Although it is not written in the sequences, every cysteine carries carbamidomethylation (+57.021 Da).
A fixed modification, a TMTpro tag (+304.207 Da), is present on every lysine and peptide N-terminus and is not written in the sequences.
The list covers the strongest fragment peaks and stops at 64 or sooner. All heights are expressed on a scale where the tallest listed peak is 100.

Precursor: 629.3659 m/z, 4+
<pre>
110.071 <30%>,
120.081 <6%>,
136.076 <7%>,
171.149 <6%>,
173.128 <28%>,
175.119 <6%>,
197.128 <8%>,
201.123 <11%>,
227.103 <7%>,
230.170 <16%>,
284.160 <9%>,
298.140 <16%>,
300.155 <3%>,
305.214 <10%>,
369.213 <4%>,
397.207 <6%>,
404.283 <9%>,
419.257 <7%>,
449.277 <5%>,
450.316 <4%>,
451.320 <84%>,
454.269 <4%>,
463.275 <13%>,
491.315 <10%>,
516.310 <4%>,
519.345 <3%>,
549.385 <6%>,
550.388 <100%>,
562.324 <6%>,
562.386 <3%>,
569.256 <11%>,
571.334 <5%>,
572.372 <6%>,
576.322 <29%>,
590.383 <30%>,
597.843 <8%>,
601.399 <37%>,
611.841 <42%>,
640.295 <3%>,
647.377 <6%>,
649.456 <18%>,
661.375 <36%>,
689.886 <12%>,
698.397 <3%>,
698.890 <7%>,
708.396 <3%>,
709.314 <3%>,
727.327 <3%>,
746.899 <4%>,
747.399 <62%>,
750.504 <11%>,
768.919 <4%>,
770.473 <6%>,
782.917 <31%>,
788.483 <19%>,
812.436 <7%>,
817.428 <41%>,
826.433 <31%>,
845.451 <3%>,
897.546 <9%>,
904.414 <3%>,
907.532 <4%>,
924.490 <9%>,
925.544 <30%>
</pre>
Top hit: VSVPTHPEAVGDASLTVVK, 99%
Elemental formula: C100[13C]14H190N24[15N]4O34
Share of listed intensity explained: 81%
Cleavages seen: 16 of 18
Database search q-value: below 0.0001
From protein: Versican core protein (VCAN, P13611)
Protein's organism: Homo sapiens
Precursor neutral mass: 2513.434 Da
Peak assignments:
ion	m/z
imm. H	110.071
int. SL-28	173.128
int. VP	197.128
int. SL	201.123
int. PE	227.103
int. SVP	284.160
int. PEA	298.140
int. EAV	300.155
tag ion	305.214
int. PEAV	397.207
b1	404.283
y1	451.320
b6-18(2+)	454.269
b6(2+)	463.275
b2	491.315
y2	550.388
a3	562.386
int. PEAVGD	569.256
b3-18	572.372
b8(2+)	576.322
b3	590.383
b9(2+)	611.841
y3	649.456
b10(2+)	661.375
b11(2+)	689.886
b12(2+)	747.399
y4	750.504
b5-18	770.473
b13(2+)	782.917
b5	788.483
b14-18(2+)	817.428
b14(2+)	826.433
a6	897.546
b6-18	907.532
b16-18(2+)	924.490
b6	925.544

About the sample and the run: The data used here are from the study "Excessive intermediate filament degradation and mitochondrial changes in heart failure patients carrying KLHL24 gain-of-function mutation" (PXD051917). Organism(s): Homo sapiens. Enzyme: trypsin. The spectra come from Orbitrap Exploris 480, and fragmentation was by HCD.